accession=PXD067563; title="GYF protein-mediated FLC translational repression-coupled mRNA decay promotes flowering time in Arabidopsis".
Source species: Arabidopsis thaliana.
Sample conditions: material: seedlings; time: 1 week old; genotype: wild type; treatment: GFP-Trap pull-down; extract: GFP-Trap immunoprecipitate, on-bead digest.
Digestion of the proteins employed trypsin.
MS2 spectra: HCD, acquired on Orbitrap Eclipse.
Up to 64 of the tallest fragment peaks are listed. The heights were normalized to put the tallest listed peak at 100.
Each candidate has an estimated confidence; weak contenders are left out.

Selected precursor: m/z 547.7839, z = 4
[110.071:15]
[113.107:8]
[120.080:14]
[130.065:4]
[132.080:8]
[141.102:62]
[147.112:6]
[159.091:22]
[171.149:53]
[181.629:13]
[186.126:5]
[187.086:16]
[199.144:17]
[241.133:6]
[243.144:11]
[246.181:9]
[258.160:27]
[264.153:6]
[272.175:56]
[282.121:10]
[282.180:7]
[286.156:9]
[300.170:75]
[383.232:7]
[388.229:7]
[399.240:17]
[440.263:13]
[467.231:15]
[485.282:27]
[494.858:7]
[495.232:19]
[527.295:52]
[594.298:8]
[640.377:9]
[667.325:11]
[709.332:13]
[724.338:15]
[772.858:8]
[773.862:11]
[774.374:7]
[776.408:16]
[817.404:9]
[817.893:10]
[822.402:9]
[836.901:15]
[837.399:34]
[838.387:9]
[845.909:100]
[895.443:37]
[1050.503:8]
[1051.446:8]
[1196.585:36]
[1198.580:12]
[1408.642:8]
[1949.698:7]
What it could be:
- IWVVGSVNHPEESNLSGHVK | 0.99
PTMs: none
Molecular formula: C97H150N28O30
Theoretical neutral mass: 2187.1073 Da
Bond coverage: 12 of 19
Protein match: Serine-threonine kinase receptor-associated protein (XIW1, Q9XI22)
Species: Arabidopsis thaliana
What each peak is: 845.91 y16++; 300.17 b2; 272.18 a2; 171.15 int(VV-CO); 527.30 y5; 895.44 y17++; 1196.59 y11; 837.40 y16-NH3++; 258.16 int(WV-CO); 159.09 imm W; 399.24 b3; 199.14 int(VV); 110.07 imm H; 724.34 y13++; 836.90 y16-H2O++; 440.26 y4; 709.33 b13-NH3++; 667.33 y12++; 282.12 int(SGH); 640.38 y6; 286.16 int(WV); 817.40 y15++; 822.40 b15-H2O++; 246.18 y2; 147.11 y1; 264.15 y5++